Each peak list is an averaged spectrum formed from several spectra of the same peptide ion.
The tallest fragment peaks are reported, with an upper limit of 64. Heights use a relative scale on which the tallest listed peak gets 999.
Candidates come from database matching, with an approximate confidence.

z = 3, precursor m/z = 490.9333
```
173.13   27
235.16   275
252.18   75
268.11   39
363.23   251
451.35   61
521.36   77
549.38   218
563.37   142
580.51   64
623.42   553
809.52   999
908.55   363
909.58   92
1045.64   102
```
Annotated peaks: y3 +STR 363.23 | y5 +LF 623.42 | y6 +W 809.52 | y7 +V 908.55 | y8 +H 1045.64 | y9 2+ +N 580.51 | b5 563.37 | y3-H2O 2+ 173.13 | y7 isotope 909.58
Peptide call: LPTNHVWLFSTR - 99%
Mods: none
Explained intensity: 78%

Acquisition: In terms of species, the sample is from Zea mays. Tandem mass spectra were obtained by HCD. Expect fragment mass errors of up to 0.5 m/z.